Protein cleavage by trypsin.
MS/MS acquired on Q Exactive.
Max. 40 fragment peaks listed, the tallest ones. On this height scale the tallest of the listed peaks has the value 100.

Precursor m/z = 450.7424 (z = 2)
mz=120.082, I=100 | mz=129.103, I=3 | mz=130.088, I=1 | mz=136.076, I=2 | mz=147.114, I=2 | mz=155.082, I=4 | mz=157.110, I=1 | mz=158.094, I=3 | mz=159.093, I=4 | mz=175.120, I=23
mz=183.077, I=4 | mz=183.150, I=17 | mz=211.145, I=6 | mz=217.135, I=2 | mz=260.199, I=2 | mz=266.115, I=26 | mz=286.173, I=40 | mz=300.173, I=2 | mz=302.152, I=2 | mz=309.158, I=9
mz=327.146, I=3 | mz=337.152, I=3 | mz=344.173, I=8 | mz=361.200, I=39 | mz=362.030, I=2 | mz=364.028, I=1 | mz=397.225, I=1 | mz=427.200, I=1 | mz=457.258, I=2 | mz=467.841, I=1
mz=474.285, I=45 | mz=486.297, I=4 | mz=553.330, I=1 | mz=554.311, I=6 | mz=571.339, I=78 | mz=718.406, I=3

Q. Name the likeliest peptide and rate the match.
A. [Gln->pyro-Glu]-QAFPLWR - firm, 99%

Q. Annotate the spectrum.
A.
mz,ion
120.082,imm F
571.339,y_4
474.285,y_3
286.173,y_4++
361.200,y_2
175.120,y_1
183.150,int PL-CO
344.173,y_2-NH3
211.145,int PL
554.311,y_4-NH3
159.093,imm W
155.082,a_2
183.077,b_2
158.094,y_1-NH3
718.406,y_5
300.173,int LW
457.258,y_3-NH3
302.152,a_3
427.200,b_4
553.330,y_4-H2O
157.110,y_1-H2O
397.225,int PLW